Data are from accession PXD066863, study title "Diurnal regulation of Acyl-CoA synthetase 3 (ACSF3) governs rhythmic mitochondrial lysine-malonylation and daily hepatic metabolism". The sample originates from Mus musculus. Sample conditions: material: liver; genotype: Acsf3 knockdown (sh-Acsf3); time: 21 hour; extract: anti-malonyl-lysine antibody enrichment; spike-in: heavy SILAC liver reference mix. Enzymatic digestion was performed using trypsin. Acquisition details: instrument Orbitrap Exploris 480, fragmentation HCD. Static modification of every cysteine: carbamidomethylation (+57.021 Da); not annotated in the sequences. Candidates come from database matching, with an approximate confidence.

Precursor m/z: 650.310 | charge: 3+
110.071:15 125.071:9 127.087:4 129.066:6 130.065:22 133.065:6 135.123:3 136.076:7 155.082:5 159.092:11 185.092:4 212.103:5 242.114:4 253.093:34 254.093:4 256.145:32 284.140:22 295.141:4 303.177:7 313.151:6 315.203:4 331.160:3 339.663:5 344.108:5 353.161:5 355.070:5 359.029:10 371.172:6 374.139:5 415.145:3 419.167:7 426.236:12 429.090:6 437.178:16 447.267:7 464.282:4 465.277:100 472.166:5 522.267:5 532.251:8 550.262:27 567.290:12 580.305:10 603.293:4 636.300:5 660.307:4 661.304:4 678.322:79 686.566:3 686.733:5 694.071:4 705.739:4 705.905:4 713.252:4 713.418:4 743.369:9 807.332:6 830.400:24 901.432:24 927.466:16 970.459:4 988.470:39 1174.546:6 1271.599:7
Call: HDPSLQPWSASYDPGSAK(+6.02) (almost certain)
Modified residues: a heavy SILAC label on K18
Explained intensity: 75%
Backbone bonds with an ion: 11 of 17
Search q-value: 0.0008
Marked peaks:
465.277  y5
678.322  b6
988.470  y10
253.093  b2
256.145  int PW-CO
550.262  b5
901.432  y9
830.400  y8
284.140  int PW
437.178  b4
110.071  immonium H
426.236  int PSLQ
159.092  immonium W
580.305  y6
743.369  y7
532.251  b5-H2O
1271.599  y12
136.076  immonium Y
419.167  b4-H2O
447.267  y5-H2O
1174.546  y11
371.172  int PWS
313.151  int PGSA
339.663  b6++
155.082  int PG
522.267  a5
353.161  int PWS-H2O
636.300  y12++
127.087  int PG-CO
970.459  y10-H2O
660.307  b6-H2O
185.092  int PS
242.114  int PGS
135.123  y1-H2O